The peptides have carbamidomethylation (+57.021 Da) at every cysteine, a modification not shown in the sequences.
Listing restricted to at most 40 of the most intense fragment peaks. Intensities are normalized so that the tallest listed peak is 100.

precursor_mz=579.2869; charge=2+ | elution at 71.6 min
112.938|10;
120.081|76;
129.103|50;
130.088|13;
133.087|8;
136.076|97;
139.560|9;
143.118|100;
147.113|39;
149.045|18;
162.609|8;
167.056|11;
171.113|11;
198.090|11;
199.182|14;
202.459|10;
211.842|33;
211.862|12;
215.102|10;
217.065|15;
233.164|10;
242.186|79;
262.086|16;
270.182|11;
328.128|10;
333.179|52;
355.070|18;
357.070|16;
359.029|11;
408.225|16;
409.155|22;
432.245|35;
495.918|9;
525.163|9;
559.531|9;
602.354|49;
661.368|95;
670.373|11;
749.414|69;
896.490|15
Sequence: M(ox)NFFGLVGEK (high)
PTMs: oxidation on M1
Chemical formula: C53H80N12O15S
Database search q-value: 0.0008
Source protein: Shikimate dehydrogenase (NADP(+)) (aroE1, Q187E7)
Protein positions: 1-10
Protein's organism: Clostridioides difficile
Peak identities: immonium F = 120.081; y1-H2O+ = 129.103; y1-NH3+ = 130.088; y1+ = 147.113; b2+ = 262.086; internal GLV = 270.182; y3+ = 333.179; b3+ = 409.155; y4+ = 432.245; y6+ = 602.354; y7+ = 749.414; y8+ = 896.490

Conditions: Source organism: Clostridioides difficile 630. Conditions of this sample: strain: 630; material: spores; extract: total spore proteins, urea 8 M. Digestion was done with trypsin. The instrument in this experiment was Q Exactive HF; ions were fragmented by HCD.